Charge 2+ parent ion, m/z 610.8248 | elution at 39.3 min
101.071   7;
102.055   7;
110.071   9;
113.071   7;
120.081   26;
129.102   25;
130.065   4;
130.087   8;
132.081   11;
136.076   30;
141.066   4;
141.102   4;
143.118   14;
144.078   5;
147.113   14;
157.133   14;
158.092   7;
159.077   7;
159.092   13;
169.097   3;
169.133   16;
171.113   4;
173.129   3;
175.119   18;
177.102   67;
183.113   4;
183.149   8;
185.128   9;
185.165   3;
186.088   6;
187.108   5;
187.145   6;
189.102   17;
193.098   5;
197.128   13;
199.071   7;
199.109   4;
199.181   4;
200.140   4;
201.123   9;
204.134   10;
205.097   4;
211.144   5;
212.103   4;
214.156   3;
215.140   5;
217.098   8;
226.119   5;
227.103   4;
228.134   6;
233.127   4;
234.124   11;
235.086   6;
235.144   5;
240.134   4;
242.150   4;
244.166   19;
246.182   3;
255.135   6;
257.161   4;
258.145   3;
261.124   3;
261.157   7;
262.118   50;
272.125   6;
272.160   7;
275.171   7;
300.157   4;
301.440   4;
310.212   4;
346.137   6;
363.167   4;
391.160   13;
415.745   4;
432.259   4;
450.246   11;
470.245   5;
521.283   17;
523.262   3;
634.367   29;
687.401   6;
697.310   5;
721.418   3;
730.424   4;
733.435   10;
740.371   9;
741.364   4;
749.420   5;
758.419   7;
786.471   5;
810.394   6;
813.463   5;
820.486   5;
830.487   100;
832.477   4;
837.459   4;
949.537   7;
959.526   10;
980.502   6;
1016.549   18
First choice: [Carbamidomethyl]-FGEPVLAGFAR - 85%
Theoretical neutral mass: 1219.6350 Da
Bond coverage: 8 of 10
Source protein: Phosphoribosylformylglycinamidine synthase (PFAS, F7DW21)
Residues: 453-463
Species: Equus caballus
Residues the ladder does not order: G8-A10
Peak identities:
  102.055 E immonium
  120.081 F immonium
  157.133 int LA-CO
  158.092 y1-NH3
  169.133 int PV-CO
  175.119 y1
  177.102 a1
  185.128 int LA
  197.128 int PV
  199.109 int EP-CO
  205.097 b1
  227.103 int EP
  234.124 a2
  242.150 int LAG
  262.118 b2
  310.212 int PVL
  363.167 a3
  391.160 b3
  415.745 y8²⁺
  450.246 y4
  521.283 y5
  634.367 y6
  733.435 y7
  813.463 y8-NH3
  830.487 y8
  959.526 y9
  1016.549 y10

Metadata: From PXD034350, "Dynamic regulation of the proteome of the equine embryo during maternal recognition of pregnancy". organism=Equus caballus. Proteins were proteolysed with trypsin. Peptides were fragmented with HCD and the spectra were recorded on Q Exactive HF.